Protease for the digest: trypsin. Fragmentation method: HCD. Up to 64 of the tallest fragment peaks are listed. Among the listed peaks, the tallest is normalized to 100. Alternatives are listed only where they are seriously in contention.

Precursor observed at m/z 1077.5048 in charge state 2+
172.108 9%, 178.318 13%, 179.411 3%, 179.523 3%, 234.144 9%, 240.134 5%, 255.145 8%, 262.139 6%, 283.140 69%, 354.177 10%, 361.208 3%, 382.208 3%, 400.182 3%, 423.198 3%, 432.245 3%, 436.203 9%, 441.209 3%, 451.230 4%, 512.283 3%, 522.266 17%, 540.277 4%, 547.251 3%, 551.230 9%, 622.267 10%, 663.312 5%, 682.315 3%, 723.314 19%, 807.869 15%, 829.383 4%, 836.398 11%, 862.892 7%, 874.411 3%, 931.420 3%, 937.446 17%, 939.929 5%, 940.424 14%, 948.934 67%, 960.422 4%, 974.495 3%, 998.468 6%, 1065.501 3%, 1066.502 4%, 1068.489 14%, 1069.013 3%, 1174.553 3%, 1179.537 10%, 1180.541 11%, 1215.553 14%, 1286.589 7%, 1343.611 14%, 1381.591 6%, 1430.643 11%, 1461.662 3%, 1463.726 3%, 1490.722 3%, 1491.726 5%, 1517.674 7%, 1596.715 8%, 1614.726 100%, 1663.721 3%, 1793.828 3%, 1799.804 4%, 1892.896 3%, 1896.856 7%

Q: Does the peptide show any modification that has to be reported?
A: None.

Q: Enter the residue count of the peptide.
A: Length: 22 residues.

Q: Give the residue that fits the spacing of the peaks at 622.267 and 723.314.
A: The gap equals 101.047 and corresponds to threonine (T), which has a residue mass of 101.048.

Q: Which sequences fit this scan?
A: ASVPGQPSSGAFMTLTADSDSK
Certainty: 99%
Competing matches: none in contention

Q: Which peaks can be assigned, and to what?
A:
y16	1614.73
internal-PGQ	283.14
y19 2+	948.93
y7	723.31
y9	937.45
b6-H2O	522.27
y16 2+	807.87
y10	1068.49
y11	1215.55
y19-NH3 2+	940.42
y13	1343.61
y8	836.40
y14	1430.64
y6	622.27
y5	551.23
y4	436.20
y2	234.14
y16-H2O	1596.72
y19	1896.86
y15	1517.67
y17-H2O 2+	862.89
y12	1286.59
y20 2+	998.47
y19-H2O 2+	939.93
b3-H2O	240.13
y18	1799.80
b6	540.28
a6	512.28
internal-PSSGAF	547.25
internal-QPSS	400.18
internal-VPGQ	382.21

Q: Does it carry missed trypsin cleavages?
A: There are none.

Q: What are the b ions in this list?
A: b6.

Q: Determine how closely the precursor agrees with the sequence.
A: That is an error of +0.2 ppm, since the calculated m/z is 1077.5046.